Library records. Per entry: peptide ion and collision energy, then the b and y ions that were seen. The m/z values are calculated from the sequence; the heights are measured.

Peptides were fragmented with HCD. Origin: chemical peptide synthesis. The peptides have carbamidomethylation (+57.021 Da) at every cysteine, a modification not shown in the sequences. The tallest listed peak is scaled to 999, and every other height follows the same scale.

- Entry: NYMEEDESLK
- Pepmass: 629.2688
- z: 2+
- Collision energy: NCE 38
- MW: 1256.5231
MZ	int	Annotation
147.113	619	y1
260.197	453	y2
278.114	596	b2
347.229	809	y3
409.154	290	b3
476.271	530	y4
591.298	393	y5
720.341	560	y6
849.384	999	y7
980.424	905	y8

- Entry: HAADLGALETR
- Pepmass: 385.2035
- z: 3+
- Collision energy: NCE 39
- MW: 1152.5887
MZ	int	Annotation
175.119	999	y1
209.103	596	b2
276.167	827	y2
280.140	92	b3
283.140	27	b6 2+
395.167	724	b4
405.209	483	y3
508.251	42	b5
518.293	377	y4
565.273	179	b6
589.330	122	y5
646.352	124	y6

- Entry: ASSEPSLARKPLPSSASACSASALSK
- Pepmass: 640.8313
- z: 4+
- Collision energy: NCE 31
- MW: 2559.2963
MZ	int	Annotation
147.113	145	y1
159.076	495	b2
234.145	328	y2
246.108	43	b3
253.153	19	y5 2+
332.187	28	y7 2+
347.229	152	y3
375.151	107	b4
412.203	268	y8 2+
418.266	118	y4
447.721	50	y9 2+
491.237	39	y10 2+
505.298	499	y5
556.297	31	b17 3+
576.335	486	y6
579.976	41	b18 3+
613.788	22	y13 2+
662.314	124	y14 2+
663.367	999	y7
672.320	38	b7
711.391	69	b14 2+
718.856	33	y15 2+
729.391	432	y22 3+
754.907	99	b15 2+
767.383	55	y16 2+
772.406	43	y23 3+
790.426	135	b16 2+
801.416	333	y24 3+
805.404	55	b25 3+
823.398	543	y8
830.427	172	y25 3+
831.430	105	y17 2+
833.942	163	b17 2+
869.460	212	b18 2+
894.435	192	y9
949.475	50	b19 2+
981.467	118	y10
1093.583	75	y22 2+
1323.621	32	y14

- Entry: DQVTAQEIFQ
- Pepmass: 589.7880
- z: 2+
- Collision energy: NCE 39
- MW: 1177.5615
MZ	int	Annotation
147.076	999	y1
244.093	555	b2
294.145	495	y2
343.161	121	b3
407.229	10	y3
444.209	68	b4
515.246	31	b5
643.305	29	b6
772.347	64	b7

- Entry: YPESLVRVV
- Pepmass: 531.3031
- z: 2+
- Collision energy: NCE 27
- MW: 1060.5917
MZ	int	Annotation
118.086	139	y1
261.123	146	b2
449.771	999	y8 2+
472.324	105	y4
472.764	73	b8 2+
585.408	80	y5
672.440	234	y6
801.483	578	y7
898.536	121	y8

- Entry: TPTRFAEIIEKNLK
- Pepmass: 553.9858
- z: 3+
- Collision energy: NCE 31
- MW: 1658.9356
MZ	int	Annotation
147.113	433	y1
199.108	105	b2
251.671	39	y4 2+
260.197	83	y2
300.155	28	b3
302.166	32	b5 2+
337.685	105	b6 2+
372.734	366	y6 2+
374.240	151	y3
402.206	454	b7 2+
429.276	313	y7 2+
456.257	29	b4
458.748	164	b8 2+
493.798	51	y8 2+
502.335	229	y4
515.290	62	b9 2+
603.325	36	b5
631.377	837	y5
643.859	27	b11 2+
674.362	128	b6
700.880	100	b12 2+
731.425	381	y12 2+
744.461	782	y6
757.422	145	b13 2+
779.951	379	y13 2+
803.405	999	b7
857.545	167	y7
916.489	499	b8
986.588	53	y8
1029.573	71	b9
1158.615	50	b10